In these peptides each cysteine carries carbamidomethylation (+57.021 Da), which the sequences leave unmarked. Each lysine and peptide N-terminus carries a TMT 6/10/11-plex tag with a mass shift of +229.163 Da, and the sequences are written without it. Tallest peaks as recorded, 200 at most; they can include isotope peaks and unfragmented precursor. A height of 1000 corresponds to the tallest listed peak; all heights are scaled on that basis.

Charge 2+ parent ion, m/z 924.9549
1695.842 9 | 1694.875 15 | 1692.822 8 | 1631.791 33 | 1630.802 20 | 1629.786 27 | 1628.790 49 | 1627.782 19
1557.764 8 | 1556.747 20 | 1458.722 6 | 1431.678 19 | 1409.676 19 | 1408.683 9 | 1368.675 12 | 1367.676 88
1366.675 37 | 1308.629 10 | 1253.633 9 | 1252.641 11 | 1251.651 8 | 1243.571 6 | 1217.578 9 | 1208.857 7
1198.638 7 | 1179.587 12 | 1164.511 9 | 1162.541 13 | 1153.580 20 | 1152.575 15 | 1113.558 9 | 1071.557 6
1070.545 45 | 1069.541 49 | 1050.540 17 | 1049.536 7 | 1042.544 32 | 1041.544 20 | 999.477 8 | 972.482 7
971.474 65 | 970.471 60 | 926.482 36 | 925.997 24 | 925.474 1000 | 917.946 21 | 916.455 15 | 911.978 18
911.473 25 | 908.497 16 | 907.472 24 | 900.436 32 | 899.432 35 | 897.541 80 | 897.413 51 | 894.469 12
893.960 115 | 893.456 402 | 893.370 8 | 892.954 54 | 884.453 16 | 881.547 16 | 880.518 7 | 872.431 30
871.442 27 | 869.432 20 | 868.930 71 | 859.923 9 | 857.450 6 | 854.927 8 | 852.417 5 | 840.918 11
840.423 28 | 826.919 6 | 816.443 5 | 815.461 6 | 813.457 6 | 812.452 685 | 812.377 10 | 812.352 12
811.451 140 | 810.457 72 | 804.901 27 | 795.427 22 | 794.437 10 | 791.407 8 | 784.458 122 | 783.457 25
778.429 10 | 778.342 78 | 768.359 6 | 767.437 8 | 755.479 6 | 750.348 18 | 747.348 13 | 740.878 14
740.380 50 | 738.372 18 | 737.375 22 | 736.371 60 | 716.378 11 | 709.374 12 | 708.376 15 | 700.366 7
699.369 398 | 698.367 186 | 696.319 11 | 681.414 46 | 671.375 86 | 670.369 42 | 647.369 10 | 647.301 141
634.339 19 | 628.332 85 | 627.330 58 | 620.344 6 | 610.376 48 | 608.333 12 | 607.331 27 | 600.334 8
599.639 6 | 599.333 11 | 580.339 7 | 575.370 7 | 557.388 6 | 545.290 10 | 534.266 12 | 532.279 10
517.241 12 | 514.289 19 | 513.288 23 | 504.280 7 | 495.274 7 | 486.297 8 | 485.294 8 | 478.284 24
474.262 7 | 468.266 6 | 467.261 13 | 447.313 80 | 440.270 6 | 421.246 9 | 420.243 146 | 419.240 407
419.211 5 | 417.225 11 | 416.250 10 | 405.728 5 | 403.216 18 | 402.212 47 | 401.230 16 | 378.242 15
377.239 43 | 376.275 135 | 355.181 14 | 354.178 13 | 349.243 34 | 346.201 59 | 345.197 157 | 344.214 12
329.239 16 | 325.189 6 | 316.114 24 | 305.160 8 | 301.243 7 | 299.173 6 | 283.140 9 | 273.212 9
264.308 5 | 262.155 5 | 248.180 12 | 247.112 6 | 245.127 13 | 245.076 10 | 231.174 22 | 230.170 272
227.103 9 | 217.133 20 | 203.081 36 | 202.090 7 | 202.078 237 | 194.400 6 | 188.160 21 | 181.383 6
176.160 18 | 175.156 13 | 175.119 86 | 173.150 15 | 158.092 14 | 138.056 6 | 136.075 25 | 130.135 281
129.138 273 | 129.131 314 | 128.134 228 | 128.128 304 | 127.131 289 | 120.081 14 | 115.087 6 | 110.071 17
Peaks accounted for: 175.119: y1 +R; 419.240: y3 +PF; 534.266: y4 +D; 377.239: b1 +F; 478.284: b2 +T; 607.331: b3 +E; 736.371: b4 +E; 899.432: b5 +Y; 970.471: b6 +A; 1069.541: b7 +V; 158.092: y1-NH3; 305.160: y2-NH3; 401.230: y3-H2O; 402.212: y3-NH3; 517.241: y4-NH3; 1049.536: y9-CH4SO; 1408.683: y12-CH4SO; 1152.575: b8-CH4SO; 1251.651: b9-CH4SO; 1366.675: b10-CH4SO; 349.243: a1; 708.376: a4; 871.442: a5; 1041.544: a7; 892.954: prec-CH4SO 2+; 120.081: immonium F; 136.075: immonium Y; 230.170: tag ion; 127.131: tag reporter; 128.128: tag reporter; 128.134: tag reporter; 129.131: tag reporter; 129.138: tag reporter; 130.135: tag reporter; 231.174: tag ion isotope; 378.242: b1 isotope; 403.216: y3-NH3 isotope; 420.243: y3 isotope; 421.246: y3 2nd isotope; 608.333: b3 isotope; 709.374: a4 isotope; 737.375: b4 isotope; 738.372: b4 2nd isotope; 900.436: b5 isotope; 971.474: b6 isotope; 972.482: b6 2nd isotope; 1070.545: b7 isotope; 1071.557: b7 2nd isotope; 1153.580: b8-CH4SO isotope
Candidate: FTEEYAVM(ox)VDPFR
Confidence: confident
Formula: C82[13C]4H126N17[15N]O25S
Mass error: -0.8 ppm
Matched intensity: 36%
Cleavages seen: 10 of 12
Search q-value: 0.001
Neutral mass: 1847.895 Da

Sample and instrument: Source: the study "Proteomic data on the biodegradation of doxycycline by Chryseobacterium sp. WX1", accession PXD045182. Sample from Chryseobacterium sp. P567. Recorded for this sample: strain: WX1; material: cells; time: 24 h; medium: doxycycline degradation medium. The protease used was trypsin. Instrument = Orbitrap Exploris 480; fragmentation = HCD.